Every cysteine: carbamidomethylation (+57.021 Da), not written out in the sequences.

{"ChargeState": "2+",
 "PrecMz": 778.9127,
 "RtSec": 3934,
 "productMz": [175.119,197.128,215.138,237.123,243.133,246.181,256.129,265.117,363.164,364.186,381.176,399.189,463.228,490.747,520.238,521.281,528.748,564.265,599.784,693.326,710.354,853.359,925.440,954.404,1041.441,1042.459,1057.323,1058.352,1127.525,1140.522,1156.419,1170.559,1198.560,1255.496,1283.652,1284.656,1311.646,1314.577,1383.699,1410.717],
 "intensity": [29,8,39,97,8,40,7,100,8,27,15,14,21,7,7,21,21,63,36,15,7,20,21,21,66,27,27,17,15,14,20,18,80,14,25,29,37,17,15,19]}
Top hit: GAAGARPENTMAAIVK [0.90]
PTMs: none
Formula: C65H113N21O21S
Precursor error: -2.1 ppm
Share of listed intensity explained: 41%
Protein's organism: Ruegeria pomeroyi
Observed mass: 1555.811 Da
What each peak is: 246.181 y2; 463.228 b10²⁺; 520.238 b11-NH3²⁺; 528.748 b11²⁺; 564.265 b12²⁺; 599.784 b13²⁺; 693.326 b8-NH3; 710.354 b8; 925.440 b10; 1127.525 b12; 1170.559 a13; 1198.560 b13; 1283.652 a14; 1284.656 a14+i; 1311.646 b14; 1410.717 b15
Probable second peptide in the scan: EISSVSTCGDFQAR (2+, m/z 778.85): 175.119 y1; 243.133 b2; 521.281 y4; 853.359 y7; 954.404 y8; 1041.441 y9; 1314.577 y12

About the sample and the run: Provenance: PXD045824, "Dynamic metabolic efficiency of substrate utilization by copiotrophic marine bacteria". The study's record names Alteromonas macleodii and Ruegeria pomeroyi DSS-3. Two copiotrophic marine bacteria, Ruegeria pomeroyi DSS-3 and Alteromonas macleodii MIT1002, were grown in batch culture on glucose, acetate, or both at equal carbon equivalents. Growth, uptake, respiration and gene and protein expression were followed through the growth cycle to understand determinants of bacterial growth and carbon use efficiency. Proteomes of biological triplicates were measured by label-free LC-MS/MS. Experimental condition: strain: DSS-3; material: cells; medium: acetate. Proteins were proteolysed with trypsin. For these measurements the instrument was Orbitrap Fusion.